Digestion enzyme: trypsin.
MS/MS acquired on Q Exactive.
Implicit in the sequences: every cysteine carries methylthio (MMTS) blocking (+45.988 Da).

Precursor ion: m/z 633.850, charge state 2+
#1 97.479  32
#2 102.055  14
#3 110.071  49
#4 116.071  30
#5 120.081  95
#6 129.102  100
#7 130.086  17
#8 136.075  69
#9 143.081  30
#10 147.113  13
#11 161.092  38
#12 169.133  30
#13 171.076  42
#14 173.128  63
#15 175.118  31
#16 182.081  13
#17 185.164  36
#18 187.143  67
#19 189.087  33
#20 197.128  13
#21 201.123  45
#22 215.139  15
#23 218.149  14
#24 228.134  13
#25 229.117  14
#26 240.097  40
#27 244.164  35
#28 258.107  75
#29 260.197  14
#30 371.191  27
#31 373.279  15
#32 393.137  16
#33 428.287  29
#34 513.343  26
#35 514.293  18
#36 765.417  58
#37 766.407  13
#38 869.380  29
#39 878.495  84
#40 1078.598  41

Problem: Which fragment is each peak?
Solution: 129.102 = y1-H2O, 130.086 = y1-NH3, 136.075 = imm. Y, 147.113 = y1, 161.092 = a2, 171.076 = b2-H2O, 189.087 = b2, 258.107 = b3-H2O, 260.197 = y2, 371.191 = b4-H2O, 373.279 = y3, 393.137 = internal-NDY, 765.417 = y6, 878.495 = y7, 1078.598 = y9

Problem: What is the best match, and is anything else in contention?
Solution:
1. STSLLNDYLLK [firm]

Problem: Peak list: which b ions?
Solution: b2.

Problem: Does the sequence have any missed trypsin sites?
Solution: Missed cleavages: none.

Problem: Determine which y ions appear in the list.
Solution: y1, y2, y3, y6, y7 and y9.